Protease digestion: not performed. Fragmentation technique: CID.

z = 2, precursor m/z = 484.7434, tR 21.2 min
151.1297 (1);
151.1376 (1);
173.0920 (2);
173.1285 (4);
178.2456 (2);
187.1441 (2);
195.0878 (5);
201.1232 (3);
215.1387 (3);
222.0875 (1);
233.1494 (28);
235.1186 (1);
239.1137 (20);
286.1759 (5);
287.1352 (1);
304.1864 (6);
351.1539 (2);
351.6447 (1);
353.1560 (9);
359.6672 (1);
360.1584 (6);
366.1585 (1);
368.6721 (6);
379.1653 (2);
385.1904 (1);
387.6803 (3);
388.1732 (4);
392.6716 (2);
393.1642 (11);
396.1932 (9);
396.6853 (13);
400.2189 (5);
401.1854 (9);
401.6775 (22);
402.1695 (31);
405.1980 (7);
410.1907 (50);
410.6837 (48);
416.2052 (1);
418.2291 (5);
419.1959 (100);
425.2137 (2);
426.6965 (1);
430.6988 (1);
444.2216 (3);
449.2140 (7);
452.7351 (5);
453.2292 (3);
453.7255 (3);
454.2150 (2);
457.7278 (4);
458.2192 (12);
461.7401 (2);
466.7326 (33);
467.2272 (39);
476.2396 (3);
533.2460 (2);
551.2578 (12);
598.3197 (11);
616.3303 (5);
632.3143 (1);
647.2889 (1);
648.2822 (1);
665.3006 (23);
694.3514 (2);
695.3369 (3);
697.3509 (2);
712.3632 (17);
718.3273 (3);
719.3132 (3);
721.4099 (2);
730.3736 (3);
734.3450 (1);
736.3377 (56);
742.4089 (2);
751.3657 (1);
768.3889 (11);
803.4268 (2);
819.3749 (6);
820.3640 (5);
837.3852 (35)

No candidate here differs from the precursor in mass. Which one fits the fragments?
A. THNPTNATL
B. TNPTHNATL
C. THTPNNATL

Choice A (THNPTNATL). b and y ions matched to peaks: 13 for A, 9 for B and 11 for C.

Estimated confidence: secure
Identified fragments: 233.1494 [y2] | 304.1864 [y3] | 418.2291 [y4] | 616.3303 [y6] | 730.3736 [y7] | 239.1137 [b2] | 353.1560 [b3] | 551.2578 [b5] | 665.3006 [b6] | 736.3377 [b7] | 368.6721 [b7^2] | 837.3852 [b8] | 419.1959 [b8^2] | 215.1387 [y2-H2O] | 286.1759 [y3-H2O] | 400.2189 [y4-H2O] | 598.3197 [y6-H2O] | 712.3632 [y7-H2O] | 425.2137 [y8-H2O^2] | 533.2460 [b5-H2O] | 647.2889 [b6-H2O] | 718.3273 [b7-H2O] | 719.3132 [b7-NH3] | 359.6672 [b7-H2O^2] | 360.1584 [b7-NH3^2] | 819.3749 [b8-H2O] | 820.3640 [b8-NH3] | 410.1907 [b8-H2O^2] | 410.6837 [b8-NH3^2] | 173.0920 [int(AT)] | 287.1352 [int(TNA)]